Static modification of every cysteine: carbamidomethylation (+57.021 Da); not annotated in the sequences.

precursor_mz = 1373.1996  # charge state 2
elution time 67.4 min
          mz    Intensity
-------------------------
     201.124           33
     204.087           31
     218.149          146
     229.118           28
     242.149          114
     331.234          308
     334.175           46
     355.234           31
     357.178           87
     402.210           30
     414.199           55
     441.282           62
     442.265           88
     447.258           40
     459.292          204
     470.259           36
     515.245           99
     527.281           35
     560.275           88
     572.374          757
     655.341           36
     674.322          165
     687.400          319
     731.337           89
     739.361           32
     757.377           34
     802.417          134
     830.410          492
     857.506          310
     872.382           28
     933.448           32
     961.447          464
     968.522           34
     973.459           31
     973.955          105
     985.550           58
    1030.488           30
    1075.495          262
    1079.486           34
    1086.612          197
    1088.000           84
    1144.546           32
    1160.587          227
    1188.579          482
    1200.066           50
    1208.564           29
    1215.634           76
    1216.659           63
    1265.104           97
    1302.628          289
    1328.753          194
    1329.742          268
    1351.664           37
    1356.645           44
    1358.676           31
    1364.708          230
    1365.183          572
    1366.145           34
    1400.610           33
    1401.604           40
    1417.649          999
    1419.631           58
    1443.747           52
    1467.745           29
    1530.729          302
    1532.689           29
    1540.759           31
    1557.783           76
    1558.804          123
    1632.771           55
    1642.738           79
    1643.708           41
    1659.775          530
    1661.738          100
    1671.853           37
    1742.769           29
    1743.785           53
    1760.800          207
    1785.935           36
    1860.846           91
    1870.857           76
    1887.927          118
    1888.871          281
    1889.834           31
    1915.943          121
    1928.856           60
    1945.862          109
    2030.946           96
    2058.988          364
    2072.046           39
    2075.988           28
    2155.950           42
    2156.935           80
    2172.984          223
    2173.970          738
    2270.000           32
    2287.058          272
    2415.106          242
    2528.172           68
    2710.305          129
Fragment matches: y2-NH3 = 201.124 | y2 = 218.149 | int(DL) = 229.118 | int(LQ) = 242.149 | y3 = 331.234 | int(LQI) = 355.234 | int(DLQ) = 357.178 | b4 = 402.210 | int(QGID) = 414.199 | y4-H2O = 441.282 | y4-NH3 = 442.265 | y4 = 459.292 | int(IDLQ) = 470.259 | b6 = 560.275 | y5 = 572.374 | b7 = 674.322 | y6 = 687.400 | b8 = 731.337 | a9 = 802.417 | b9 = 830.410 | y8 = 857.506 | a10 = 933.448 | b10 = 961.447 | y9-NH3 = 968.522 | b19++ = 973.459 | y9 = 985.550 | b11 = 1075.495 | y10 = 1086.612 | a12 = 1160.587 | b12 = 1188.579 | y11 = 1215.634 | b13 = 1302.628 | y12 = 1328.753 | precursor-NH3++ = 1364.708 | b14-NH3 = 1400.610 | b14-NH3 isotope = 1401.604 | b14 = 1417.649 | y13 = 1443.747 | b15 = 1530.729 | y14-NH3 = 1540.759 | y14 = 1557.783 | b16-NH3 = 1642.738 | b16 = 1659.775 | b17-NH3 = 1743.785 | b17 = 1760.800 | b18-H2O = 1870.857 | b18 = 1888.871 | y17 = 1915.943 | b19-NH3 = 1928.856 | b20 = 2058.988 | y19 = 2072.046 | b22 = 2287.058
Peptide: RASSSANGVMNINDLETQGIDLQIAK - almost certain, 99%
Modifications: none
Chemical formula: C113H193N35O42S
Calculated mass: 2744.3763 Da
Error: +3.0 ppm
Protein: Uncharacterized protein (SMACR_00711, A0A8S8ZSX0)
Position in protein: 32-57
Protein's organism: Sordaria macrospora
Measured neutral mass: 2744.385 Da
Order taken from the database: R1-S4, S5-A6, A25-K26

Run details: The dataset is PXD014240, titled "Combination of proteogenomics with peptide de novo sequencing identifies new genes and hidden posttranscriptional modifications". The material is from Sordaria macrospora. Experimental condition: strain: R19027 (wild type); genotype: wild type; genome: PRJNA391581; material: mycelium; time: 7 days; medium: BMM liquid medium; method: trypsin digestion, pH 8. Proteins were subjected to digestion with trypsin.